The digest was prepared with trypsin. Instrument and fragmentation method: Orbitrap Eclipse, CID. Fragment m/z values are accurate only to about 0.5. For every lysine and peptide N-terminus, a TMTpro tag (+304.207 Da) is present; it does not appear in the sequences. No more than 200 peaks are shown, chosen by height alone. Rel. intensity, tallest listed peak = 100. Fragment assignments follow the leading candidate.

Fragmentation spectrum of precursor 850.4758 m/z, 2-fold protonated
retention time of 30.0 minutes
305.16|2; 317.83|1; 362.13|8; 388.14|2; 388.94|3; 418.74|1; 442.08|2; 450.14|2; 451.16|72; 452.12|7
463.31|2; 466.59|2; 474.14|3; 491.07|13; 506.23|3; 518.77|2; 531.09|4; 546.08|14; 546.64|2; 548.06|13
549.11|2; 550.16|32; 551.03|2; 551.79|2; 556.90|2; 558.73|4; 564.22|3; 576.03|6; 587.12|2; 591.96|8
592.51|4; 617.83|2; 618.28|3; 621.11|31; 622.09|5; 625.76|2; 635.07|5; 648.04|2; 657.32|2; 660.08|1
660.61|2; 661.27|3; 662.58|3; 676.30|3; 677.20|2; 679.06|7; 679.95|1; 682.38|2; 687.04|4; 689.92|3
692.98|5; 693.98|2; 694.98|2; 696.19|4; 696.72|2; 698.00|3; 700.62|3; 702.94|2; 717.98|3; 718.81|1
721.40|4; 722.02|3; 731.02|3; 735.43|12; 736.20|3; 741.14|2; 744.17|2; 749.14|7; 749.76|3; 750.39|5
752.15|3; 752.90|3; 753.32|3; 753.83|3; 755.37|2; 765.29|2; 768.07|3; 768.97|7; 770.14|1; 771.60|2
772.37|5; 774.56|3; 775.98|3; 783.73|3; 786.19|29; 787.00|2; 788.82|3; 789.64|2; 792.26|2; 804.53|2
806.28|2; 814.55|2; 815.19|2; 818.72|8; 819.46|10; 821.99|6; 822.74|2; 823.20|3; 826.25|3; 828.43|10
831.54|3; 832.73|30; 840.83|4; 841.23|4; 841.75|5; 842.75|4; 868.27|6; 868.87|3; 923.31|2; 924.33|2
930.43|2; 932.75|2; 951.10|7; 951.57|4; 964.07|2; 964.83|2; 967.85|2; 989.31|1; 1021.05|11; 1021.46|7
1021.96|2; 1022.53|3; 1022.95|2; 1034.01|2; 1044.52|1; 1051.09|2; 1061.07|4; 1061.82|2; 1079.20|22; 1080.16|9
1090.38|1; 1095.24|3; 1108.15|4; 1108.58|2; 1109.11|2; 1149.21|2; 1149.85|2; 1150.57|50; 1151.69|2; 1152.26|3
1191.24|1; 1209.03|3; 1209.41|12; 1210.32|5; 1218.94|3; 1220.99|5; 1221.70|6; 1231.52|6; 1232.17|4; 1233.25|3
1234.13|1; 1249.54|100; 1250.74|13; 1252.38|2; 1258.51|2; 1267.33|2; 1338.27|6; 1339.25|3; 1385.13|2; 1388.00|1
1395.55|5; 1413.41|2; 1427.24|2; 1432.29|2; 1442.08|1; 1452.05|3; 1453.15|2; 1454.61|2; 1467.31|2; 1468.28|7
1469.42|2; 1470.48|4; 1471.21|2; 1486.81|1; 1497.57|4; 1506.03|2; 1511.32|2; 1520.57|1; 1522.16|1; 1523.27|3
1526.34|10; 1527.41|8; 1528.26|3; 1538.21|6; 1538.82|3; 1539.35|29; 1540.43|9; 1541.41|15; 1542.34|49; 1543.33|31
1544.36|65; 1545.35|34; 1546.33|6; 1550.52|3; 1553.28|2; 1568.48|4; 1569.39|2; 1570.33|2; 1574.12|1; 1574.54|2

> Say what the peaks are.
451.16 is y1 +K, 550.16 is y2 +V, 621.11 is y3 +A, 1021.46 is y7, 1209.41 is y9 +TS, 362.13 is b1 +G, 491.07 is b2 +E, 591.96 is b3 +T, 679.06 is b4 +S, 1079.20 is b8, 1150.57 is b9 +A, 1249.54 is b10 +V, 1231.52 is b10-H2O, 564.22 is a3, 452.12 is y1 iso1, 551.03 is y2 iso1, 622.09 is y3 iso1, 679.95 is b4 iso1, 1080.16 is b8 iso1, 1151.69 is b9 iso1, 1210.32 is y9 iso1

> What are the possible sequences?
1) GETSGNTQAVK | 99%

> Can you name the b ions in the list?
b1, b2, b3, b4, b8, b9 and b10.

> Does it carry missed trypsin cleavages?
None.